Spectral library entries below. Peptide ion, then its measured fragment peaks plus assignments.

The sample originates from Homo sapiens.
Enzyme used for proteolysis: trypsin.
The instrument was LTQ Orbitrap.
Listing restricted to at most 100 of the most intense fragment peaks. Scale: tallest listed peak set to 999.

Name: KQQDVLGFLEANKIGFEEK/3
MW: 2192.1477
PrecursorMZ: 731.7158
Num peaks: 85
155.05 16
159.09 12
175.10 62
177.10 30
183.14 69
186.10 18
187.06 14
195.10 10
199.18 30
201.11 15
205.10 30
211.15 34
215.13 28
221.13 15
226.10 40
227.13 20
228.15 16
231.10 22
233.15 21
235.15 39
240.14 51
243.15 40
246.20 18
249.15 334
258.15 54 y2-H2O
261.15 13
274.10 32
277.15 203
280.15 30
298.17 15
302.11 92
312.10 23
318.19 31
329.17 19
330.11 12
340.20 25
343.15 43
357.20 46
369.10 27
372.15 23 int(QQD)
374.25 37
385.05 26
390.15 23
399.74 20
401.17 45
443.14 28
471.15 40
487.32 54
500.24 55 b4
532.21 341
574.35 502
587.28 38
599.31 51 b5
609.29 368 y5
614.31 63
642.34 43
677.26 79
687.43 267
709.32 275
712.40 79 b6
722.36 255 y6
743.40 80
769.42 239 b7
774.37 64
821.40 82
828.39 73
850.47 77 y7
857.54 280
874.42 217
886.48 212 b16-NH3++
892.46 94
916.48 523 b8
926.44 76
963.49 261
972.57 179
1001.52 101
1029.58 132 b9
1035.53 253 y9
1087.59 901
1111.52 212
1129.56 96
1164.58 244 y10
1186.67 879
1227.60 999
1349.73 134
P(correct): 0.99

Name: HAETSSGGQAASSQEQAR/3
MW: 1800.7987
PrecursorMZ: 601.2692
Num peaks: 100
129.09 87
136.07 30
141.05 13
143.10 29
147.10 23
158.10 33
159.09 22
175.10 215
186.10 38
187.05 17
209.10 33 b2
214.10 16
226.10 22
228.15 41
230.10 19
232.15 85
235.15 62
240.13 37
244.10 22
246.15 29 y2
248.15 57
258.11 29 int(QE)
263.15 17
288.20 46
289.10 14
298.13 17
313.20 11
317.65 16
320.14 21
326.65 78
338.15 26 b3
341.20 12
343.15 14
346.16 26
357.19 94 y3-NH3
364.15 87 b8++
371.20 54
372.21 72
374.20 77
386.15 15
407.69 21
413.20 17
421.20 18
428.20 25
430.70 25
439.20 20 b4
444.30 67
460.25 93
463.70 106 b10++
467.25 25
474.23 19 y9++
478.74 36
485.26 29
500.25 121
503.25 132 y4
508.75 88
513.25 27
523.73 416
526.22 74 b5
528.25 44
549.75 73
554.25 50
562.75 60
563.26 101
571.76 640
577.80 86
580.77 460
584.31 372
593.26 770
595.25 86 b6-H2O
613.26 74 b6
631.31 198 y5
652.26 76 b7-H2O
657.40 64
670.28 191 b7
704.31 196
709.28 33 b8-H2O
710.35 73
718.34 412 y6
727.30 203 b8
729.35 34
744.32 78
788.36 93 y7-NH3
805.37 999 y7
816.45 87
832.37 306
855.35 445 b9
858.41 51 y8-H2O
872.35 52
876.41 841 y8
926.40 109 b10
929.44 55 y9-H2O
947.44 407 y9
968.43 268
986.42 575
1011.44 104
1028.44 139
1046.45 86
1213.14 72
1715.66 122
P(correct): 0.99